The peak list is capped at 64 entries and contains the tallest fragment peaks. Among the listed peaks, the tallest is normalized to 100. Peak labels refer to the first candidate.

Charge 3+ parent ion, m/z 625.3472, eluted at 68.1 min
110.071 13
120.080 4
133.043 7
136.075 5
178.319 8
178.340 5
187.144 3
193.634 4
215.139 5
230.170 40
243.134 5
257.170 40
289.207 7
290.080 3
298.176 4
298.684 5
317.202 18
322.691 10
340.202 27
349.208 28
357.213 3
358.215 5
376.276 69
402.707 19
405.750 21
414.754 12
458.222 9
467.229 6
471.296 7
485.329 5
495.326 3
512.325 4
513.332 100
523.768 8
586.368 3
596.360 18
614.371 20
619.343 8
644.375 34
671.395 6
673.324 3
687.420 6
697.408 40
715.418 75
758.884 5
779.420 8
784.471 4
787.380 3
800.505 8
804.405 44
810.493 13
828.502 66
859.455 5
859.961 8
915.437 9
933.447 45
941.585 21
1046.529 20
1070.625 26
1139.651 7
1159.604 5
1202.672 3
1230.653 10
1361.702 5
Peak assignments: y1 +K[TMT6plex] at 376.276, y2(2+) +H at 257.170, y3 +M at 644.375, y3(2+) at 322.691, y4 +C[Carbamidomethyl] at 804.405, y4(2+) at 402.707, y5 +E at 933.447, y5(2+) at 467.229, y6 +L at 1046.529, y6(2+) at 523.768, y11(2+) at 779.420, b1 +[TMT6plex]-S at 317.202, b4 +PVT at 614.371, b5 +T at 715.418, b6 +L at 828.502, b7 +L at 941.585, b8 +E at 1070.625, b9 +C[Carbamidomethyl] at 1230.653, b10 +M at 1361.702, y2-H2O at 495.326, y4-NH3 at 787.380, y5-H2O at 915.437, y5-H2O(2+) at 458.222, b4-H2O at 596.360, b5-H2O at 697.408, b6-H2O at 810.493, a1 at 289.207, a3 at 485.329, a5 at 687.420, a6 at 800.505, a9 at 1202.672, parent-H2O(3+) at 619.343, internal TL-CO at 187.144, internal TL at 215.139, internal LE at 243.134, internal EC[Carbamidomethyl] at 290.080, internal PVT at 298.176, H immonium at 110.071, C(cam) immonium at 133.043, intact tag at 230.170
Match: [TMT6plex]-SPVTTLLEC[Carbamidomethyl]MHK[TMT6plex] (99%)
Chemical formula: C76[13C]8H142N18[15N]2O23S2 | Calculated mass: 1873.0207 Da | Error: -0.5 ppm | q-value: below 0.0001 | Protein match: Double-stranded RNA-specific adenosine deaminase (ADAR, P55265) | Residues: 614-625 | Neutral mass: 1873.020 Da | Residues whose order the peaks leave open: P2-T4

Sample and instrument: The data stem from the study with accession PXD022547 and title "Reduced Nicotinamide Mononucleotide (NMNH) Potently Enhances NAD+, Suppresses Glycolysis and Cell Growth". This sample is of Homo sapiens origin. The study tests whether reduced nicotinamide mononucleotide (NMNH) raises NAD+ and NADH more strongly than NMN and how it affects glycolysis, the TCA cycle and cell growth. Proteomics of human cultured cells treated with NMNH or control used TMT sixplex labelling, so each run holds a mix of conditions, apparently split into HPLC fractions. Conditions of this sample: material: cultured cells. Proteins were cut into peptides with trypsin. Acquisition: HCD on Orbitrap Fusion Lumos.